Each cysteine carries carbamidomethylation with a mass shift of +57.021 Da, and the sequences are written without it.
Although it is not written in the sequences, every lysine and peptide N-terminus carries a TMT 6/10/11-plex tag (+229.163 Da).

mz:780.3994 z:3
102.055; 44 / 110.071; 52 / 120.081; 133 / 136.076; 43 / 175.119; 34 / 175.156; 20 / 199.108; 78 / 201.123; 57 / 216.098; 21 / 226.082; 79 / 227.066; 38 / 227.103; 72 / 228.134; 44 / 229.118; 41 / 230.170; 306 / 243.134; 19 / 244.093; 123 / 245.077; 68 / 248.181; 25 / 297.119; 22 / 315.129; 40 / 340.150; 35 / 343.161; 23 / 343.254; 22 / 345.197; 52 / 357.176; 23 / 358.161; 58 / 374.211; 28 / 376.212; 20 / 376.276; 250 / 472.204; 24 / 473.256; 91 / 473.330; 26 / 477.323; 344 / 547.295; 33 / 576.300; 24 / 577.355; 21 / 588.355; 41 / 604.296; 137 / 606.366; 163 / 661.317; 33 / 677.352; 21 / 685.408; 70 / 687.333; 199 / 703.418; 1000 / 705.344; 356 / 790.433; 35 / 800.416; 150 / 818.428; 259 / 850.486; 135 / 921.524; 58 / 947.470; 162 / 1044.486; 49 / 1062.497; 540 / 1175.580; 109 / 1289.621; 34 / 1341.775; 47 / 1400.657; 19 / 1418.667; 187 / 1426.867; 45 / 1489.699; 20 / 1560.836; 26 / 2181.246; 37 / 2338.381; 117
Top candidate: DQMTIEDLNEAFPETK
Certainty: high, 99%
Competing matches: nothing close
Molecular formula: C96[13C]8H165N21[15N]2O35S; Precursor error: -0.2 ppm; Share of listed intensity explained: 90%; Backbone bonds with an ion: 15 of 15; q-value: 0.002; Source protein: ATP synthase peripheral stalk subunit d, mitochondrial (ATP5PD, O75947); Location: 129-144; Measured neutral mass: 2338.176 Da; Order not shown by the fragments: none
Annotated peaks:
102.055; 44 = imm. E / 110.071; 52 = n/a / 120.081; 133 = imm. F / 136.076; 43 = n/a / 175.119; 34 = n/a / 175.156; 20 = n/a / 199.108; 78 = internal PE-CO / 201.123; 57 = internal DL-CO / 216.098; 21 = internal NE-CO / 226.082; 79 = internal NE-H2O / 227.066; 38 = internal ED-H2O / 227.103; 72 = internal PE / 228.134; 44 = internal LN / 229.118; 41 = internal DL / 230.170; 306 = tag ion / 243.134; 19 = internal IE / 244.093; 123 = internal NE / 245.077; 68 = internal ED / 248.181; 25 = n/a / 297.119; 22 = internal NEA-H2O / 315.129; 40 = internal NEA / 340.150; 35 = internal IED-H2O / 343.161; 23 = internal DLN / 343.254; 22 = n/a / 345.197; 52 = b1 / 357.176; 23 = internal LNE / 358.161; 58 = internal IED / 374.211; 28 = n/a / 376.212; 20 = n/a / 376.276; 250 = y1 / 472.204; 24 = internal EDLN / 473.256; 91 = b2 / 473.330; 26 = n/a / 477.323; 344 = y2 / 547.295; 33 = n/a / 576.300; 24 = a3 / 577.355; 21 = n/a / 588.355; 41 = y3-H2O / 604.296; 137 = b3 / 606.366; 163 = y3 / 661.317; 33 = n/a / 677.352; 21 = a4 / 685.408; 70 = y4-H2O / 687.333; 199 = b4-H2O / 703.418; 1000 = y4 / 705.344; 356 = b4 / 790.433; 35 = a5 / 800.416; 150 = b5-H2O / 818.428; 259 = b5 / 850.486; 135 = y5 / 921.524; 58 = y6 / 947.470; 162 = b6 / 1044.486; 49 = b7-H2O / 1062.497; 540 = b7 / 1175.580; 109 = b8 / 1289.621; 34 = b9 / 1341.775; 47 = n/a / 1400.657; 19 = b10-H2O / 1418.667; 187 = b10 / 1426.867; 45 = n/a / 1489.699; 20 = b11 / 1560.836; 26 = n/a / 2181.246; 37 = n/a / 2338.381; 117 = n/a

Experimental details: Organism: Homo sapiens. Recorded for this sample: material: esophageal biopsy; multiplexed: Barrett's esophagus, paired adjacent normal and non-Barrett's control biopsies. Cleavage enzyme: trypsin. The instrument used was Q Exactive HF-X. Charge deconvolution was applied to those fragments whose charge was readable.